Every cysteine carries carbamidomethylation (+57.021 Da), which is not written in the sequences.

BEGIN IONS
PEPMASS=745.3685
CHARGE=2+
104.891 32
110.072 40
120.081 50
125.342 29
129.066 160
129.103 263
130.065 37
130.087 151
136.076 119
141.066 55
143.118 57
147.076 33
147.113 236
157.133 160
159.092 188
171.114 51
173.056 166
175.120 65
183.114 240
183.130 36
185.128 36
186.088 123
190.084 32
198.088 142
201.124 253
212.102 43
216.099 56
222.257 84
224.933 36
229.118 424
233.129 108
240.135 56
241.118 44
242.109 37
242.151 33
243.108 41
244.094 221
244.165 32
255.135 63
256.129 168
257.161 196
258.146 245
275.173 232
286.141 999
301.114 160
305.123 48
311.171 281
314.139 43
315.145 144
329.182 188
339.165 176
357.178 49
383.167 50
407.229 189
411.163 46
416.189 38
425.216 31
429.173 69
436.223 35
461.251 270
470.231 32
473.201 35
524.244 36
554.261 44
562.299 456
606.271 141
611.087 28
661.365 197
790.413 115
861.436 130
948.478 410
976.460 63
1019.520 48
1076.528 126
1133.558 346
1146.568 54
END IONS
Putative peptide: LDGAGGASAEVTWQK (confidence 0.99)
Mods: none | Calculated mass: 1488.7209 Da | Precursor error: +1.1 ppm | Share of listed intensity explained: 70% | Source protein: DUF8035 domain-containing protein (SMACR_01312, A0A8S8ZXL7) | Residues: 362-376 | Species: Sordaria macrospora | Neutral mass: 1488.722 Da
Annotated peaks: 129.066 (int(GA)); 129.103 (y1-H2O); 130.087 (y1-NH3); 147.113 (y1); 159.092 (W immonium); 173.056 (int(DG)); 186.088 (int(GAG)); 198.088 (int(GAS-H2O)); 201.124 (a2); 216.099 (int(GAS)); 229.118 (b2); 243.108 (int(GAGG)); 244.094 (int(DGA)); 257.161 (y2-H2O); 258.146 (a3); 275.173 (y2); 286.141 (b3); 301.114 (int(DGAG)); 315.145 (int(WQ)); 329.182 (a4); 339.165 (b4-H2O); 357.178 (b4); 461.251 (y3); 524.244 (b7-H2O); 562.299 (y4); 661.365 (y5); 790.413 (y6); 861.436 (y7); 948.478 (y8); 1019.520 (y9); 1076.528 (y10); 1133.558 (y11)

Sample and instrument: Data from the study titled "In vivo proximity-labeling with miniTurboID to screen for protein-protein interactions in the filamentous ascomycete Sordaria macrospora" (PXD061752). The sample originates from Sordaria macrospora. Experimental condition: material: mycelium, biotin affinity-enriched proteins; medium: Biomalt maize medium. The sample was digested using trypsin. The experiment used Q Exactive HF as its mass spectrometer. Processing: isotope clusters collapsed and converted to charge 1; other peaks left as measured.